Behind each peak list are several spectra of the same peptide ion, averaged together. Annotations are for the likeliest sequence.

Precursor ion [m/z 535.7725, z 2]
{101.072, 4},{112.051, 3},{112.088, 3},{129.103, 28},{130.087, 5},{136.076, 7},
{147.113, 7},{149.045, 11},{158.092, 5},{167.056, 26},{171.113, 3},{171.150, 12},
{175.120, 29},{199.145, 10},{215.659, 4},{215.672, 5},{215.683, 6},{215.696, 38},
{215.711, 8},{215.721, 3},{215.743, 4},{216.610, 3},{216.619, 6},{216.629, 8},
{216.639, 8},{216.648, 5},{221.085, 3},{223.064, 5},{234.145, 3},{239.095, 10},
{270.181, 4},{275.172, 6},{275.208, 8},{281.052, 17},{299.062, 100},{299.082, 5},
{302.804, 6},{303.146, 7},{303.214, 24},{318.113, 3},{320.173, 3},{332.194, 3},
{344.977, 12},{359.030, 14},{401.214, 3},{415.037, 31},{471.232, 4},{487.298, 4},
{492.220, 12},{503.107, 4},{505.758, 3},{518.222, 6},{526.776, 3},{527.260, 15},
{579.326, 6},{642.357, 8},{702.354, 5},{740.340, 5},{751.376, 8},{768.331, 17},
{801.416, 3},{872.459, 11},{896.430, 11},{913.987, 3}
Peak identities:
175.120: y1+ +R
303.214: y2+ +K
579.326: y4+ +FE
751.376: y6+ +GD
320.173: b2+ +YR
492.220: b4+ +GD
768.331: b6+ +FE
896.430: b7+ +K
158.092: y1-NH3+
303.146: b2-NH3+
740.340: a6+
527.260: p-NH3++
112.088: imm R-NH3
136.076: imm Y
ID: YRGDFEKR - 98%
Mods: none; Theoretical neutral mass: 1069.5305 Da; Backbone bonds with an ion: 4 of 7; Protein: ATP-dependent Clp protease ATP-binding subunit ClpA (clpA, P0ABH9); Organism: Escherichia coli

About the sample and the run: Derived from Escherichia coli. Note that fragmentation was by HCD.